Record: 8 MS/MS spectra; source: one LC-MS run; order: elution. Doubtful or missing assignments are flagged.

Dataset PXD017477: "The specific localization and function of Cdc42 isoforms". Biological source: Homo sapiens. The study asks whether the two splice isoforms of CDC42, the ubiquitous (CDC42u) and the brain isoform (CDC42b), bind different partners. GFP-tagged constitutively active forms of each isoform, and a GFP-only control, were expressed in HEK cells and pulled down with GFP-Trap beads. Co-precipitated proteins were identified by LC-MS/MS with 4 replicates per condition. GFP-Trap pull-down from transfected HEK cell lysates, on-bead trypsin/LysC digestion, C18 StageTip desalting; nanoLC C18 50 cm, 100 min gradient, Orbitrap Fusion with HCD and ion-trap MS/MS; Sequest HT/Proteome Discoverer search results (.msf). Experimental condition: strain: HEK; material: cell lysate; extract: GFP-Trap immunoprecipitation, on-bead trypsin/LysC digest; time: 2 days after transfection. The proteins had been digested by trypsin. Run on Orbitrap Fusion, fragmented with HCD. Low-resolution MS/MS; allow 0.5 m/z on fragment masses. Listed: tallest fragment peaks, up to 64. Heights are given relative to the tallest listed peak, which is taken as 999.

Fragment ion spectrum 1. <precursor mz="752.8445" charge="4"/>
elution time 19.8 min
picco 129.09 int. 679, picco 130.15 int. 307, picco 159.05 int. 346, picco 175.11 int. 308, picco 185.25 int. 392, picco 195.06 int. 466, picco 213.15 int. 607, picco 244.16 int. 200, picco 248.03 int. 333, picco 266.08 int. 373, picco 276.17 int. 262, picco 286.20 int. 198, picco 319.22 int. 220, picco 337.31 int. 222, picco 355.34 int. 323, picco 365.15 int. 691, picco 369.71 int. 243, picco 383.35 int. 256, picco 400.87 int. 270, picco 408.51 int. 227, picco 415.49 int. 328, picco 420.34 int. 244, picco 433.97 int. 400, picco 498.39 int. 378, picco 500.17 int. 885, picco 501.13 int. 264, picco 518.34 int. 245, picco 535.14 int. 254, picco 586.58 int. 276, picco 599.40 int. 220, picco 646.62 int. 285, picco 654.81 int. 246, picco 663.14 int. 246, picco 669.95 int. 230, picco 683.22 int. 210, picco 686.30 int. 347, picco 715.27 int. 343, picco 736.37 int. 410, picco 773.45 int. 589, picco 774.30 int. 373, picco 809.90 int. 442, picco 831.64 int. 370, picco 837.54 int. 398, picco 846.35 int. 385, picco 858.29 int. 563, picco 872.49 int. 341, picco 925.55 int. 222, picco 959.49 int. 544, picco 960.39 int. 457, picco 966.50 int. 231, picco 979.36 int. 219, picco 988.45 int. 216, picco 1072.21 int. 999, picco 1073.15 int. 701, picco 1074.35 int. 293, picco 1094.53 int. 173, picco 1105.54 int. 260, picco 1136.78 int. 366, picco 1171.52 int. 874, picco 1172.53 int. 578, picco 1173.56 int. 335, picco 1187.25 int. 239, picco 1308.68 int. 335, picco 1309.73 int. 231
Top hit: HGAVC[+31.9898]HTGAPDATLHTVHPDSVSSSYSSR
How sure: tentative
Neutral mass: 3007.349 Da
What each peak is:
175.11: y1
599.40: y5
686.30: y6
773.45: y7
872.49: y8
959.49: y9
1171.52: y11
1308.68: y12
654.81: y12^2
1072.21: y20^2
715.27: y20^3
195.06: b2
266.08: b3
365.15: b4
500.17: b5
319.22: b6^2
369.71: b7^2
244.16: y2-18
501.13: b5+i
774.30: y7+i
1172.53: y11+i
1309.73: y12+i

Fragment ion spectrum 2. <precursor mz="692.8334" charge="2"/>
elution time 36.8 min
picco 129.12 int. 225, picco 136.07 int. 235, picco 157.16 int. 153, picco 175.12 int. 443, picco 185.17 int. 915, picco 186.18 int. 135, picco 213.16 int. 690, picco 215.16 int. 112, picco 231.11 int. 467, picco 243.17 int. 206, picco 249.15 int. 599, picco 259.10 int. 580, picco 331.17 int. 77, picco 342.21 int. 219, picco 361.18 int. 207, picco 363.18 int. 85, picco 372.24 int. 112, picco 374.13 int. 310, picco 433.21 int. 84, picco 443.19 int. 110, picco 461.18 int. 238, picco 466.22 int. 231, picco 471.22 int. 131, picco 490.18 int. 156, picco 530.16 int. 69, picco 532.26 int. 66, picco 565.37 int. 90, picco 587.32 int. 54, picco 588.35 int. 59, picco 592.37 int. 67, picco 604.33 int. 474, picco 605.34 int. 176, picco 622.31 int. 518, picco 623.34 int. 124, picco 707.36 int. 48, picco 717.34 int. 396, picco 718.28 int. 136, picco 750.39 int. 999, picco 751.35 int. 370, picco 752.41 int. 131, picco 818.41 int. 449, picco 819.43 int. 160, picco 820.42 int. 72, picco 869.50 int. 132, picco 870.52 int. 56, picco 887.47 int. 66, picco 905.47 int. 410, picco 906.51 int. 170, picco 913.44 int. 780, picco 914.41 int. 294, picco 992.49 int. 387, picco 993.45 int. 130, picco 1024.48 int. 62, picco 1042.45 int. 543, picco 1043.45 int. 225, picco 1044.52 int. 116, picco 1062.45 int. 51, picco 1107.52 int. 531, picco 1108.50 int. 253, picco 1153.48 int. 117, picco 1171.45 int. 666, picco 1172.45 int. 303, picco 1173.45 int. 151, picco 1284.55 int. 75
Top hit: VLEEYGAGVCSTR with an M+1 precursor
How sure: good
Neutral mass: 1383.652 Da (M+1 peak)
What each peak is:
175.12: y1
363.18: y3
466.22: y4
565.37: y5
622.31: y6
750.39: y8
913.44: y9
1042.45: y10
1171.45: y11
1284.55: y12
213.16: b2
342.21: b3
471.22: b4
819.43: b8
157.16: y1-18
259.10: y2-17
1024.48: y10-18
1153.48: y11-18
185.17: a2
443.19: a4
136.07: imm(Y)
623.34: y6+i
751.35: y8+i
820.42: b8+i
914.41: y9+i
1043.45: y10+i
1172.45: y11+i

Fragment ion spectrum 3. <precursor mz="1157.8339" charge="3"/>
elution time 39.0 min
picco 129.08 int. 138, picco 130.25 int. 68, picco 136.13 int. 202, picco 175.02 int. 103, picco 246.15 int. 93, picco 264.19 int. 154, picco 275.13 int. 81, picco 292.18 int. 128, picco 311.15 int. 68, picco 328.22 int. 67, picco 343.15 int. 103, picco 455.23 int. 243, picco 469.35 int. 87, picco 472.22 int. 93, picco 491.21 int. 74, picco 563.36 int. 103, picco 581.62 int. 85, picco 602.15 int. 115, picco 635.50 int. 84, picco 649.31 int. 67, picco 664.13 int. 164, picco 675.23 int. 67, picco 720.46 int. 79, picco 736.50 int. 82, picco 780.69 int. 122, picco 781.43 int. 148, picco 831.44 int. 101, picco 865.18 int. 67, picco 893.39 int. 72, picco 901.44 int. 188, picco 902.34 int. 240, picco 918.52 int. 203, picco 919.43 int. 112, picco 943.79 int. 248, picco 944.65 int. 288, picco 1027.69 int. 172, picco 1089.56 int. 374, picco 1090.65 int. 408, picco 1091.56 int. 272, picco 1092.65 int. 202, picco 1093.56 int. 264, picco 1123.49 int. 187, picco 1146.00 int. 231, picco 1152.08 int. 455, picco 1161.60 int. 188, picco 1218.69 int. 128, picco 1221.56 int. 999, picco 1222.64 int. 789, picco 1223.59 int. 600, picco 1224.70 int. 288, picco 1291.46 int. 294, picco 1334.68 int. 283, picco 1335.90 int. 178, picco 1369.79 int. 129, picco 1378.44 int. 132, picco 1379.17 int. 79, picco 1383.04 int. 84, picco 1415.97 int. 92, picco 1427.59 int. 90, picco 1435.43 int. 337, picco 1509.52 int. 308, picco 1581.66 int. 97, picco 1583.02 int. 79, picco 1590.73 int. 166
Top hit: QYYFNSSGSSGYQDYYPHGRPDHYEEAPR with an M+1 precursor
How sure: good
Neutral mass: 3470.480 Da (M+1 peak)
Order not fixed by the main ion series: Q1-Y2, G8-D14, Y15-H18, R20-D22, H23-E25, A27-P28
What each peak is:
175.02: y1
343.15: y3
472.22: y4
901.44: y7
635.50: y10^2
664.13: y11^2
943.79: y15^2
1291.46: y22^2
1334.68: y23^2
1378.44: y24^2
292.18: b2
455.23: b3
602.15: b4
275.13: b2-17
1161.60: b11-17
865.18: b15-18^2
264.19: a2
1435.43: y25^2 or b24^2
136.13: imm(Y)

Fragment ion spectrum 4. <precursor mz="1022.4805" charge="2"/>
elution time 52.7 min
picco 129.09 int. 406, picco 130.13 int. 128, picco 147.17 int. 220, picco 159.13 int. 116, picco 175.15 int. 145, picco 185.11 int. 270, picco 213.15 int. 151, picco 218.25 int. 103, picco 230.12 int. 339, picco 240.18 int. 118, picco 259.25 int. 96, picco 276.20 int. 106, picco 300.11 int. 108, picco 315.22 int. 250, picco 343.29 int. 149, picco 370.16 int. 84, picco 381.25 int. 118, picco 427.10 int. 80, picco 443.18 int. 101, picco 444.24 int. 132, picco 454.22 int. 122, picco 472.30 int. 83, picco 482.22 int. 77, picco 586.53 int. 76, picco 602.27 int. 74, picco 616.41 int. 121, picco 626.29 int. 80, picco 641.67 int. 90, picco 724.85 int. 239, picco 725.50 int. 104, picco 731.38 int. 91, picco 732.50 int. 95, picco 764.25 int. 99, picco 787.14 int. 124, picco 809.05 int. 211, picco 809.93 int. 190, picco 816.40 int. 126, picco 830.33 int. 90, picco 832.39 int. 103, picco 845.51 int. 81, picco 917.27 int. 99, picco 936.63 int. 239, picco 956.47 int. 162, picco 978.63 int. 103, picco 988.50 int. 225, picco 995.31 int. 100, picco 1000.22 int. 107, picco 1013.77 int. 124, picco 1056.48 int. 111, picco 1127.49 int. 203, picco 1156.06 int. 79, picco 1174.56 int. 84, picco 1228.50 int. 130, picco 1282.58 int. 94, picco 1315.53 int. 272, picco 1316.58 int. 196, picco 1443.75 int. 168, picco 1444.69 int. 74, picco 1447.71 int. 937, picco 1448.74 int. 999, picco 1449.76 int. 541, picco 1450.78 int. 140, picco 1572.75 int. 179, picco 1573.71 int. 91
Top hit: unidentified
Neutral mass: 2042.946 Da

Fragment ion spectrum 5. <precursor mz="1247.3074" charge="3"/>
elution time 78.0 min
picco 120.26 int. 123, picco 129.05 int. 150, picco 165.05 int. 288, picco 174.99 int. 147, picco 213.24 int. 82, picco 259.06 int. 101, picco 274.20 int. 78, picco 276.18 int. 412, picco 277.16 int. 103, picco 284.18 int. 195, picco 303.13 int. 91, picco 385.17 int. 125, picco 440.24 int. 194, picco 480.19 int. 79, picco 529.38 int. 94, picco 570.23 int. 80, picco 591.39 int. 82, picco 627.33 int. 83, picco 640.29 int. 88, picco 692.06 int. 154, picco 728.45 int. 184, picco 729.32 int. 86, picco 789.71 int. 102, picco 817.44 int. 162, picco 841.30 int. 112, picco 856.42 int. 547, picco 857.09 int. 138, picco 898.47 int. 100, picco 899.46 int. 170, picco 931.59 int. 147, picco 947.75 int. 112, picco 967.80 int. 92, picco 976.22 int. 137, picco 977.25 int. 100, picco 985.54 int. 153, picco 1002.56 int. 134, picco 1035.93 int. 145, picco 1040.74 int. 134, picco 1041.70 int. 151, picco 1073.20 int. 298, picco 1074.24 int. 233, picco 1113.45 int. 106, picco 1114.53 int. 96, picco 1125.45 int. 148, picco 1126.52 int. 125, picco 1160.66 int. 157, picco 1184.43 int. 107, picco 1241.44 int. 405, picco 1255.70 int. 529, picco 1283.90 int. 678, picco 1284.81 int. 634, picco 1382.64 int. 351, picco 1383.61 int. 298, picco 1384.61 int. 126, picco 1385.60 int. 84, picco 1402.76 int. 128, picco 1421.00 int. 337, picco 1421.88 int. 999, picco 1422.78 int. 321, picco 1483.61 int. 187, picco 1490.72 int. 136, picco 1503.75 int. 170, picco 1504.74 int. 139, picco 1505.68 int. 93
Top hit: RVYATILNAGTNTDGFKEQGVTFPSGDIQEQLIR with an M+1 precursor
How sure: good
Neutral mass: 3738.900 Da (M+1 peak)
Order not fixed by the main ion series: R1-T5, G10-T11, N12-D14, G15-Q19, G20-V21, P24-D27, I28-E30, Q31-I33
What each peak is:
174.99: y1
529.38: y4
899.46: y7
1255.70: y11
1402.76: y12
1503.75: y13
1125.45: y20^2
591.39: b5
817.44: b7
931.59: b8
1002.56: b9
1160.66: b11
1490.72: b14
1040.74: b19^2
1421.00: b27^2
947.75: b27^3
640.29: y5-18
985.54: b9-17
129.05: a1 or b2^2
1504.74: y13+i

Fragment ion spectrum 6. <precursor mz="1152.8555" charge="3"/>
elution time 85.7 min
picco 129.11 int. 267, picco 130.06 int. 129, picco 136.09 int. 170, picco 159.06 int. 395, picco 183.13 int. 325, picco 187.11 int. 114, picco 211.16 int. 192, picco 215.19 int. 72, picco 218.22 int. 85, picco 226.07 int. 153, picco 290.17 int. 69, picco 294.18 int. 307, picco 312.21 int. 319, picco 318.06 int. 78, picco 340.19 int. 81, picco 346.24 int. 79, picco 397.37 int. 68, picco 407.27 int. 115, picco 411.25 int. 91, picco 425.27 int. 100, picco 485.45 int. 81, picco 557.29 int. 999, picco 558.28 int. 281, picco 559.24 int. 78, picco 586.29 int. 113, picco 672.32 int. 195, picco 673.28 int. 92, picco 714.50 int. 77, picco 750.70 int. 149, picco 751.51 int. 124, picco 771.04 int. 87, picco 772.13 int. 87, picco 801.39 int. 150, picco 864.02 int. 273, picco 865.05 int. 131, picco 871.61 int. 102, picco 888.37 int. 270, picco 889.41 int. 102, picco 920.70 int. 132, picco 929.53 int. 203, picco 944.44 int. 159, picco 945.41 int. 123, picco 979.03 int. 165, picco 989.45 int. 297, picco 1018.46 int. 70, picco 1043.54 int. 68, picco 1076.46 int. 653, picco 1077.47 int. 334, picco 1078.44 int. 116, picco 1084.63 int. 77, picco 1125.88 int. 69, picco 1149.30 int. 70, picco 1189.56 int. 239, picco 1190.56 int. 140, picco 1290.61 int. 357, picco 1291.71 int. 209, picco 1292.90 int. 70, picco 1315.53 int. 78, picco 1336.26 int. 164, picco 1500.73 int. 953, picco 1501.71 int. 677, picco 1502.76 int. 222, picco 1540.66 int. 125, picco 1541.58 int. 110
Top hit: KFCAGGSYVGED[-18.0106]CPQWM[+15.9949]VPITISTSEDPNQAK
How sure: speculative
Other contenders: KFCAGGSYVGE[-18.0106]DCPQWM[+15.9949]VPITISTSEDPNQAK, speculative; KFCAGGS[-18.0106]YVGEDCPQWM[+15.9949]VPITISTSEDPNQAK, speculative
Too few site-determining ions to place the modification firmly.
Neutral mass: 3455.545 Da
What each peak is for the first candidate:
218.22: y2
346.24: y3
557.29: y5
672.32: y6
801.39: y7
888.37: y8
989.45: y9
1076.46: y10
1189.56: y11
1290.61: y12
1500.73: y14
226.07: b4^2
929.53: b17^2
979.03: b18^2
129.11: y1-18
1018.46: b19-18^2
136.09: imm(Y)
159.06: imm(W)
558.28: y5+i
673.28: y6+i
889.41: y8+i
1077.47: y10+i
1190.56: y11+i
1291.71: y12+i
1501.71: y14+i

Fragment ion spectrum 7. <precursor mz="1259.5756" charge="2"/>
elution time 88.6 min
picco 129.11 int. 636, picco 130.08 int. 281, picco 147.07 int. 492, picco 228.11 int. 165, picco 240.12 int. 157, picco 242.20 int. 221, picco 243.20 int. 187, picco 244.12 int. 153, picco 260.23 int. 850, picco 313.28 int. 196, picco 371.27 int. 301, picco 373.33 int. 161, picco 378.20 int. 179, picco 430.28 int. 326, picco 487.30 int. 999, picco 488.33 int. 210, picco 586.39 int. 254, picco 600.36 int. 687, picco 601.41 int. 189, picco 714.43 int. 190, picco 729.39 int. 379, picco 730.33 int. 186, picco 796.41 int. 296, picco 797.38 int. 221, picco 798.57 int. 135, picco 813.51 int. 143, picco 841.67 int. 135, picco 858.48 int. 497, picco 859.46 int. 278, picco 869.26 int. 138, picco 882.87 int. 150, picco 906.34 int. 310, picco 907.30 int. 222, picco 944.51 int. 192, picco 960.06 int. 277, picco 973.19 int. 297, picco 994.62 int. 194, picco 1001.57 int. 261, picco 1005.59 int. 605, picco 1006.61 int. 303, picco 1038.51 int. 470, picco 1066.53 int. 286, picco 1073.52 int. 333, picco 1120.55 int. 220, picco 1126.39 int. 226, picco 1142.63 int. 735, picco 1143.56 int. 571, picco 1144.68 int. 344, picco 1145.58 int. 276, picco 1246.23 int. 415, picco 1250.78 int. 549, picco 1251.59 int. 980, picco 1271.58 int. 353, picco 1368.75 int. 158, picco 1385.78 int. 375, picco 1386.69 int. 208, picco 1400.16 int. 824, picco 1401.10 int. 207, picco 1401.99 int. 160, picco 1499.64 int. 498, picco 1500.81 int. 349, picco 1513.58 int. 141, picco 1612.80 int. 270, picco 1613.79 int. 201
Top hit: CIE[-18.0106]VM[+15.9949]GDGCLNNEHFEELGGILK
How sure: speculative
Other contenders: CIEVM[+15.9949]GD[-18.0106]GCLNNEHFEELGGILK, speculative
Too few site-determining ions to place the modification firmly.
Neutral mass: 2517.137 Da
What each peak is for the first candidate:
147.07: y1
260.23: y2
373.33: y3
430.28: y4
487.30: y5
600.36: y6
729.39: y7
858.48: y8
1005.59: y9
1142.63: y10
1271.58: y11
1385.78: y12
1499.64: y13
1612.80: y14
944.51: y17^2
973.19: y18^2
906.34: b9
1513.58: b14
960.06: b17^2
1073.52: b20^2
129.11: y1-18
242.20: y2-18
1368.75: y12-17
1250.78: precursor-18^2
488.33: y5+i
601.41: y6+i
730.33: y7+i
859.46: y8+i
907.30: b9+i
1006.61: y9+i
1143.56: y10+i
1386.69: y12+i
1500.81: y13+i
1613.79: y14+i

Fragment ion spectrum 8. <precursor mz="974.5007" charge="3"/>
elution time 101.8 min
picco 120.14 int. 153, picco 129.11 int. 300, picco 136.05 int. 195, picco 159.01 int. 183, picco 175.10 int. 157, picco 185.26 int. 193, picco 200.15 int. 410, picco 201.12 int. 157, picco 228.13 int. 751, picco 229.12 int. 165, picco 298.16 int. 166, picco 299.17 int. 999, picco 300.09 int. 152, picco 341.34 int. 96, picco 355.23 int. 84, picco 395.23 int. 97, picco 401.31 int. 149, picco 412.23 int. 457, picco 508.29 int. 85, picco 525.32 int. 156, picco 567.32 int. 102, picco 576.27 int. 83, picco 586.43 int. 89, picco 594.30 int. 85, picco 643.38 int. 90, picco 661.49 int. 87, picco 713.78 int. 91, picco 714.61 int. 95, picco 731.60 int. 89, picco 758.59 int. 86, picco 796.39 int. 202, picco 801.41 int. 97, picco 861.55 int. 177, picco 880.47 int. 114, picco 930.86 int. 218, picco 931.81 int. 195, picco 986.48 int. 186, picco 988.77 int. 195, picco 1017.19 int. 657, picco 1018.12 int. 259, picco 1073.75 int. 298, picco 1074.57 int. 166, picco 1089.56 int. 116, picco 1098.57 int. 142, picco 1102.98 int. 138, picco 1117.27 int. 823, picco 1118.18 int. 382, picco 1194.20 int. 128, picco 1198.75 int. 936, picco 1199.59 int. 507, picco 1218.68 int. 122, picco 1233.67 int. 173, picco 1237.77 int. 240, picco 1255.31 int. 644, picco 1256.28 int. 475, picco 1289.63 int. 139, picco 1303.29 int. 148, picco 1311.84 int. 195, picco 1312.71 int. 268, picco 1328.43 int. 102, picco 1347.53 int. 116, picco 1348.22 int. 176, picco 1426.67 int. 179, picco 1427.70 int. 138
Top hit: NLAILYSIGDTFSVHEAIDKCNDLIR with an M+1 precursor
How sure: good
Neutral mass: 2920.480 Da (M+1 peak)
What each peak is:
175.10: y1
401.31: y3
861.55: y7
1089.56: y9
1289.63: y11
1426.67: y12
880.47: y15^2
988.77: y17^2
1017.19: y18^2
1073.75: y19^2
1117.27: y20^2
1198.75: y21^2
1255.31: y22^2
1311.84: y23^2
1347.53: y24^2
228.13: b2
299.17: b3
412.23: b4
525.32: b5
395.23: b4-17
508.29: b5-17
1194.20: b22-18^2
200.15: a2
120.14: imm(F)
136.05: imm(Y)
1427.70: y12+i